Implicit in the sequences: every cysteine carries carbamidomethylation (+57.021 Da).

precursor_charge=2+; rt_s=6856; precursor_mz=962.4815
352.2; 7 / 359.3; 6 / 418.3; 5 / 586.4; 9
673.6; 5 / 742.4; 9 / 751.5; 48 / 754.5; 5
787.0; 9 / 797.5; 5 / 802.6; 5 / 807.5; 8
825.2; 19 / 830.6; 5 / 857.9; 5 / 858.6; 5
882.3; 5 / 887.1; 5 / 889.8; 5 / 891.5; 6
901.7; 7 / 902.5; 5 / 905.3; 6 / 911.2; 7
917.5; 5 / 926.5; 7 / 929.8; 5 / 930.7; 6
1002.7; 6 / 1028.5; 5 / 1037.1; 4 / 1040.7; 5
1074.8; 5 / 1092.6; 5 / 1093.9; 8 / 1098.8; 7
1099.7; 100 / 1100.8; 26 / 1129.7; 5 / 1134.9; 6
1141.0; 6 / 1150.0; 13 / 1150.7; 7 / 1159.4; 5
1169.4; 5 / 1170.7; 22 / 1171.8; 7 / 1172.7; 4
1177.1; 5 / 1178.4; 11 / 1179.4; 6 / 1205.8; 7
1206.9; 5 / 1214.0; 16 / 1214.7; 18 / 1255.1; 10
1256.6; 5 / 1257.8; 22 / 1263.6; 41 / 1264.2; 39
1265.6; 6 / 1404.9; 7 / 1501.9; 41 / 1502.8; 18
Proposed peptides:
1. MGYAPFSAPAEEAAISALK | high, 99%
Mods: none
Molecular formula: C87H134N20O27S
Calculated monoisotopic mass: 1922.9448 Da
Explained intensity: 48%
Bond coverage: 10 of 18
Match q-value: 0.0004
Neutral mass: 1922.948 Da
Explained peaks: y4 at 418.3 | y7 at 673.6 | y8 at 802.6 | y10 at 1002.7 | y11 at 1099.7 | y12 at 1170.7 | y13 at 1257.8 | y14 at 1404.9 | y15 at 1501.9 | y15^2 at 751.5 | y16^2 at 787.0 | b3 at 352.2 | b7 at 754.5 | y15-H2O^2 at 742.4 | b8-H2O at 807.5 | y11 isotope at 1100.8 | y12 isotope at 1171.8 | y15 isotope at 1502.8

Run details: Species sampled: Arabidopsis thaliana. The sample: strain: Col-0; material: whole seedlings; genotype: overexpression of GFP-ΔMRF7 (lacking DUF593); treatment: GFP-Trap pull-down; time: 2 weeks; medium: half-strength MS agar; extract: GFP-Trap co-immunoprecipitate, in-gel trypsin digest. Proteolysis: trypsin. Recorded with CID fragmentation (instrument: LTQ Orbitrap Velos). Fragments were measured at unit resolution, so match them within 0.5 m/z.